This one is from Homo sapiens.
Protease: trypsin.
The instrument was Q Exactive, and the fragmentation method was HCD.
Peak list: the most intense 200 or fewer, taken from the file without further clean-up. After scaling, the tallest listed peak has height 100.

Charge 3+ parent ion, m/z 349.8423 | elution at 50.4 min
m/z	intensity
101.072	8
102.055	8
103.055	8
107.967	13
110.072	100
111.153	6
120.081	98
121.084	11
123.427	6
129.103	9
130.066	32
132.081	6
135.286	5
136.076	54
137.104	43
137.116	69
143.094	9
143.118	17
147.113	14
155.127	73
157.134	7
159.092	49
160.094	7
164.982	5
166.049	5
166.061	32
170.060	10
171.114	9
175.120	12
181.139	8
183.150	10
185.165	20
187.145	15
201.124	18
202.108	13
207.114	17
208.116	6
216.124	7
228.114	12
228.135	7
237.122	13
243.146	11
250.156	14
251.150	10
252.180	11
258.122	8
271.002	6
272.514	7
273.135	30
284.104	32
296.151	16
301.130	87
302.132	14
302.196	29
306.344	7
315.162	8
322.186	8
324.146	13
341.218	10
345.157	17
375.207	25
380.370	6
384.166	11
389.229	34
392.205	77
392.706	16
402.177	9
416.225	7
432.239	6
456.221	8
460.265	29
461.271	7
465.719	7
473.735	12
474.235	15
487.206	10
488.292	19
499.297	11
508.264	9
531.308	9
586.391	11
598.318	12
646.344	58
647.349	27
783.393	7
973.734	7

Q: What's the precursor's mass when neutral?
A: Take the m/z, subtract 1.00728, multiply what remains by 3, and you get 1046.505 Da.

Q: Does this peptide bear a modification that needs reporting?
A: Yes, the peptide bears a heavy SILAC label on K8.

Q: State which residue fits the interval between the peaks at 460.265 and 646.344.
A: Taking the difference yields 186.079, in agreement with tryptophan (W), residue mass 186.079.

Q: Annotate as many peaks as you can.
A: [(155.127, "y1"), (302.196, "y2"), (389.229, "y3"), (460.265, "y4"), (646.344, "y5"), (392.205, "y6++"), (473.735, "y7++"), (402.177, "b3"), (137.116, "y1-H2O"), (315.162, "y5-NH3++"), (384.166, "b3-H2O"), (237.122, "a2"), (258.122, "WA internal"), (273.135, "YH-CO internal"), (296.151, "HW-CO internal"), (301.130, "YH internal"), (324.146, "HW internal"), (345.157, "WAS internal"), (487.206, "YHW internal"), (110.072, "imm. H"), (120.081, "imm. F"), (136.076, "imm. Y"), (159.092, "imm. W"), (121.084, "imm. F isotope"), (160.094, "imm. W isotope"), (302.132, "YH internal isotope"), (392.706, "y6++ isotope"), (461.271, "y4 isotope"), (647.349, "y5 isotope")]

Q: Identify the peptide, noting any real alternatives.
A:
- TYHWASFK[Label:13C(6)15N(2)] [0.99]

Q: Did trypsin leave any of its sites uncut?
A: None.

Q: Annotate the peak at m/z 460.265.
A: m/z 460.265, ion y4, the last 4 residues (ASFK), charge 1+.

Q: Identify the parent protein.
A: Phosphatidylserine synthase 1 (PTDSS1, P48651), residues 244 to 251.